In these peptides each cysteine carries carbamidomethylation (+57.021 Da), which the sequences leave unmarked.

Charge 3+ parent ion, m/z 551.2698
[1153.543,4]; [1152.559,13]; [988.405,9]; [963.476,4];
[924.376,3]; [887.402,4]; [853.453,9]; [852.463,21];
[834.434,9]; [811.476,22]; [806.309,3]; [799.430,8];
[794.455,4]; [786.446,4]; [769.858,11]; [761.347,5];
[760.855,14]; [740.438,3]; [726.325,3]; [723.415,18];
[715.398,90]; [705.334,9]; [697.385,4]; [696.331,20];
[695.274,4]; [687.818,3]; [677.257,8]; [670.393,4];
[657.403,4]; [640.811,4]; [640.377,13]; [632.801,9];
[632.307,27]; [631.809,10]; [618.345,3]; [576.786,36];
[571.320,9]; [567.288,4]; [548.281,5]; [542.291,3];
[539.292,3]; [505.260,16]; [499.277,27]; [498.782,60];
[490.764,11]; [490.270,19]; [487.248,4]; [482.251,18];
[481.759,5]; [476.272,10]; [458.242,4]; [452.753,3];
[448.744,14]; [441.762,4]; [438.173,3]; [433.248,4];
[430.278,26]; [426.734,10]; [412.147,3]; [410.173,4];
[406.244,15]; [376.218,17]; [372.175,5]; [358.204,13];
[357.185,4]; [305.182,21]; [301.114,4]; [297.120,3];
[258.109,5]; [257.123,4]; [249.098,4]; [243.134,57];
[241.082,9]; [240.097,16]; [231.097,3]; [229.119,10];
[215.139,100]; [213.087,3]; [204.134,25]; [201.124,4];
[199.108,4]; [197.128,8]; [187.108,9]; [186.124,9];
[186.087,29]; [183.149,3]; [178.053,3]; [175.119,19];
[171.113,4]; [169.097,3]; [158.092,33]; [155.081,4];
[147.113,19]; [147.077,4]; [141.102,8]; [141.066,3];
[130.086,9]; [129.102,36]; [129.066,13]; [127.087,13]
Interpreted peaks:
y1 147.113
y2 204.134
y3 305.182
y4 376.218
y5 505.260
y6 618.345
y7 715.398
y7^2 358.204
y8 852.463
y8^2 426.734
y9^2 490.764
y10^2 548.281
y11 1152.559
y11^2 576.786
y12^2 640.811
y13^2 705.334
y14^2 769.858
b2 243.134
b3 372.175
y1-H2O 129.102
y1-NH3 130.086
y2-H2O 186.124
y2-NH3 187.108
y5-H2O 487.248
y7-H2O 697.385
y8-H2O 834.434
y9-NH3 963.476
y9-H2O^2 481.759
y9-NH3^2 482.251
y12-H2O^2 631.809
y12-NH3^2 632.307
y13-H2O^2 696.331
y14-H2O^2 760.855
y14-NH3^2 761.347
a2 215.139
int QG-CO 158.092
int QG 186.087
int EQ-H2O 240.097
int EQ 258.109
int QGN[Deamidated] 301.114
int GN[Deamidated]QH 438.173
What it could be:
1. LEEQGN[Deamidated]QHPIEATGK	high, 95%
PTMs: deamidation on N6; Elemental formula: C69H110N20O27; Precursor error: +1.6 ppm; Intensity explained: 61%; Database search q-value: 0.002; Order taken from the database: none

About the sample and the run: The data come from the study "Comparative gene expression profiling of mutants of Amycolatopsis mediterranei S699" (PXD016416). The specimen is from Amycolatopsis mediterranei S699. Experimental condition: material: cells. Cleaved with trypsin. Run on Q Exactive.